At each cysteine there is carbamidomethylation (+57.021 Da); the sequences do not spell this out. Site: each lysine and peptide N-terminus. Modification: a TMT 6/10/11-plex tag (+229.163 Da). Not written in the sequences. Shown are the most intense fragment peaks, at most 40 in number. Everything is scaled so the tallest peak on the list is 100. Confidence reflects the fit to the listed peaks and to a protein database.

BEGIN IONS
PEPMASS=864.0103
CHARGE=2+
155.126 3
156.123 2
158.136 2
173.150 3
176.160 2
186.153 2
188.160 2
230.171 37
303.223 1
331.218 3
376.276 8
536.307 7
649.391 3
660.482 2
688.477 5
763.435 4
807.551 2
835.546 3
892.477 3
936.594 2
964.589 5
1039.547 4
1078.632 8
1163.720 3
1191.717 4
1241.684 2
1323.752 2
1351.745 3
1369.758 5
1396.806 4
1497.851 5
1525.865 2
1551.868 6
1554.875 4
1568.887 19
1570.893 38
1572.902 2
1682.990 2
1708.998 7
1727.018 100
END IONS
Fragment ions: 230.171 whole tag | 303.223 a1 | 331.218 b1 | 376.276 y1 | 536.307 y2 | 649.391 y3 | 660.482 a2 | 688.477 b2 | 763.435 y4 | 807.551 a3 | 835.546 b3 | 892.477 y5 | 936.594 a4 | 964.589 b4 | 1039.547 y6 | 1078.632 b5 | 1163.720 a6 | 1191.717 b6 | 1323.752 a7 | 1351.745 b7 | 1396.806 y7 | 1727.018 p
Interpretation: TKFENLCK
Confidence: near certain, 99%
Error: +0.3 ppm
Bond coverage: 7 of 7
Neutral mass: 1726.006 Da
Order not fixed by the main ion series: none

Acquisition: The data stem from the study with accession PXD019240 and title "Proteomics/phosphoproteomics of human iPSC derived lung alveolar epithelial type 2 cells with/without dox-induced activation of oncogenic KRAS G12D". The sample material stems from Homo sapiens. Sample details: strain: iPSC line with NKX2-1 GFP and SFTPC tdTomato reporters; material: iPSC-derived alveolar epithelial type 2 cells; genotype: doxycycline-inducible KRAS G12D in AAVS1; extract: whole proteome; tmt mix: doxycycline vs vehicle. The digesting enzyme was trypsin. Analysis was carried out on Q Exactive HF-X. Fragments with a clear isotope pattern were recalculated as singly charged ions.